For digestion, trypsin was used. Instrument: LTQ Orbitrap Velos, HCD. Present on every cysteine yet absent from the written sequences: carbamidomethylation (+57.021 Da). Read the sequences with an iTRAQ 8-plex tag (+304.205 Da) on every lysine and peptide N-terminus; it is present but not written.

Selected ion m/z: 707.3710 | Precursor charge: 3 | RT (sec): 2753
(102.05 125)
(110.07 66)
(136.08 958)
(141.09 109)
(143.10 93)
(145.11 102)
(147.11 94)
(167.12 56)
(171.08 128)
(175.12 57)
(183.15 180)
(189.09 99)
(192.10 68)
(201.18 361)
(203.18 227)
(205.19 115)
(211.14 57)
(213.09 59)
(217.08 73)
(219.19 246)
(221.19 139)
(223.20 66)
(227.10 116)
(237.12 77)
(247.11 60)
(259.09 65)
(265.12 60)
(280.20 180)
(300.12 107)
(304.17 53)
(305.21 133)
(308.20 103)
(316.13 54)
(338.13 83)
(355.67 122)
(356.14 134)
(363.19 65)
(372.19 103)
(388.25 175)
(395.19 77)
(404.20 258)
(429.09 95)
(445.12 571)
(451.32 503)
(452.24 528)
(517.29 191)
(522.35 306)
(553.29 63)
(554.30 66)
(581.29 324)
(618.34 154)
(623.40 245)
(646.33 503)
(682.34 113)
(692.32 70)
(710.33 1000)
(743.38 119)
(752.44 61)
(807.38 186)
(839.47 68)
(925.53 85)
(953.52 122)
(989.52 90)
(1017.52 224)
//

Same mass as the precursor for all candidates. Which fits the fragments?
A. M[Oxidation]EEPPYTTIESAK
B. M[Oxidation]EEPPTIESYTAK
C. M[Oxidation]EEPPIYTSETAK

C, M[Oxidation]EEPPIYTSETAK. Ion matches (b and y): 7 for A, 7 for B and 10 for C.

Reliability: confident, 99%
Fragment ions:
710.33  b_3
136.08  immonium Y
452.24  b_1
646.33  b_3-CH4SO
451.32  y_1
581.29  b_2
522.35  y_2
623.40  y_3
1017.52  b_6
517.29  b_2-CH4SO
807.38  b_4
183.15  internal PI-CO
356.14  internal EEP
305.21  cleaved tag
171.08  internal TS-H2O
102.05  immonium E
953.52  b_6-CH4SO
743.38  b_4-CH4SO
227.10  internal EP
682.34  a_3
308.20  internal PPI
189.09  internal TS
989.52  a_6
338.13  internal EEP-H2O
237.12  internal YT-CO
217.08  internal SE
692.32  b_3-H2O
839.47  y_5
259.09  internal EE
553.29  a_2
752.44  y_4
247.11  internal YT-H2O
265.12  internal YT
211.14  internal PI